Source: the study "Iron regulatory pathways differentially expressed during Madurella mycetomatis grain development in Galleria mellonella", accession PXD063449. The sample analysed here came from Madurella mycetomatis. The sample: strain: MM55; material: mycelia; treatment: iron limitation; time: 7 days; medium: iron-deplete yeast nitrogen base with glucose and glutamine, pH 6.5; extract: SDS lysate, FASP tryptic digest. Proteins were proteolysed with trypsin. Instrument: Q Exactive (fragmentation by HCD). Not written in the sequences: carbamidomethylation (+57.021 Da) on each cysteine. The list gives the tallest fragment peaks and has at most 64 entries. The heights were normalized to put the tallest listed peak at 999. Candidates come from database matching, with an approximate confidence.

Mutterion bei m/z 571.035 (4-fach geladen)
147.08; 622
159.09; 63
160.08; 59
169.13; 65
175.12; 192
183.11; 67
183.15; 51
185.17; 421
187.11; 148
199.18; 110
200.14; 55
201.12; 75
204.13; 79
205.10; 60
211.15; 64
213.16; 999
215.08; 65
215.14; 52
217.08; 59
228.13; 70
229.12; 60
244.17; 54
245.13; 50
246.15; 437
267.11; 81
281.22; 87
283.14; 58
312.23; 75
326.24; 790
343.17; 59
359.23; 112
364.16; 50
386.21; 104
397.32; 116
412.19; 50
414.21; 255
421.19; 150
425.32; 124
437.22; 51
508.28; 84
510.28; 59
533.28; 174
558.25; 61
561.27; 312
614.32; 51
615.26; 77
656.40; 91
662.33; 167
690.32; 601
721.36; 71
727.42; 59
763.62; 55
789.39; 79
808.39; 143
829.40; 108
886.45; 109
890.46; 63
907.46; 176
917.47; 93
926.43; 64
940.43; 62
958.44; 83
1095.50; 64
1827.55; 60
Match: RDAAFEVQVGLHELTGHGCGK
Confidence: 0.99
Mods: only the fixed ones; Monoisotopic mass: 2280.1069 Da; Share of listed intensity explained: 29%; Backbone bonds with an ion: 13 of 20; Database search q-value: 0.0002; Source protein: Dipeptidyl peptidase 3 (MMYC01_200526, A0A175WH54); Protein positions: 433-453; Species: Madurella mycetomatis; Order not fixed by the main ion series: R1-A3, Q8-L11, L14-T15, G20-K21
Fragment annotation: y2-NH3 187.11, y2 204.13, b3 343.17, y3 364.16, a4 386.21, b4 414.21, y4 421.19, int GLHE 437.22, a5 533.28, y5 558.25, b5 561.27, y6 615.26, a6 662.33, b6 690.32, b7 789.39, y8 829.40, y9-H2O 940.43, y9 958.44, y10 1095.50